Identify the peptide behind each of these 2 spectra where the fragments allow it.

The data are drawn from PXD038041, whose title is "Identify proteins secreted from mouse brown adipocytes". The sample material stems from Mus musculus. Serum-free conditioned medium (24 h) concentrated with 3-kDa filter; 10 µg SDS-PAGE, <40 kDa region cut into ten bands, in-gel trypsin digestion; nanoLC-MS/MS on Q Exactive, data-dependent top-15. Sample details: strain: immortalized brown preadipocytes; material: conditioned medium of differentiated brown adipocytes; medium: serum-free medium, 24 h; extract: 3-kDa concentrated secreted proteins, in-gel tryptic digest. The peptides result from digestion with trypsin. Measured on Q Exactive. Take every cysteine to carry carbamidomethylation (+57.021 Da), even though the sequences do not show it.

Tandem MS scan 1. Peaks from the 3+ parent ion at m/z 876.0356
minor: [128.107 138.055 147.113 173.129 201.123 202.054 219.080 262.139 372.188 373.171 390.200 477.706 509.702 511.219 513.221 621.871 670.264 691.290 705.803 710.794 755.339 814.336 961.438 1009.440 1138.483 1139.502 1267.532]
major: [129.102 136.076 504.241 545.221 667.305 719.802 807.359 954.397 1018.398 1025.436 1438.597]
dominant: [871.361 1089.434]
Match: VTYM[Oxidation]VHDFEEGGGVAM[Dioxidation]GMYNQDK
Match confidence: 65%
Other possibilities: VTYM[Oxidation]VHDFEEGGGVAMGM[Dioxidation]YNQDK (20%)
The doubt is over which residue is modified.
Interpreted peaks, taking the likeliest candidate: 147.113 [y1 +K], 262.139 [y2 +D], 390.200 [y3 +Q], 504.241 [y4 +N], 667.305 [y5 +Y], 1018.398 [y8 +M[Dioxidation]GM], 509.702 [y8(2+)], 1089.434 [y9 +A], 545.221 [y9(2+)], 201.123 [b2 +VT], 511.219 [b4 +YM[Oxidation]], 1009.440 [b8], 1138.483 [b9 +E], 1267.532 [b10 +E], 691.290 [b12(2+) +GG], 1438.597 [b13 +G], 719.802 [b13(2+)], 129.102 [y1-18], 372.188 [y3-18], 373.171 [y3-17], 710.794 [b13-18(2+)], 173.129 [a2], 136.076 [immonium Y]

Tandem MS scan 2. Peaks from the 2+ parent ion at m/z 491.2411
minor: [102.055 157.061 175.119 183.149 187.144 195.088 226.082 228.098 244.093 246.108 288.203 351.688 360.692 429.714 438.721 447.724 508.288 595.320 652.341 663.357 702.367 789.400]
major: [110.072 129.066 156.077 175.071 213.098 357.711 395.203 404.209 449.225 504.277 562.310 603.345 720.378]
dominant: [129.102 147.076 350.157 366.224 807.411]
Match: SSSGTLVHGH
Match confidence: 99%
Chemical formula: C40H64N14O15
Precursor error: +0.1 ppm
Specificity: one end was not made by the enzyme
Order taken from the database: none
Interpreted peaks: 156.077 [y1 +H], 213.098 [y2 +G], 350.157 [y3 +H], 449.225 [y4 +V], 562.310 [y5 +L], 663.357 [y6 +T], 720.378 [y7 +G], 360.692 [y7(2+)], 807.411 [y8 +S], 404.209 [y8(2+)], 447.724 [y9(2+) +S], 175.071 [b2 +SS], 195.088 [y2-18], 702.367 [y7-18], 351.688 [y7-18(2+)], 789.400 [y8-18], 395.203 [y8-18(2+)], 438.721 [y9-18(2+)], 157.061 [b2-18], 244.093 [b3-18], 147.076 [a2], 228.098 [SGT-18 internal], 246.108 [SGT internal], 110.072 [immonium H]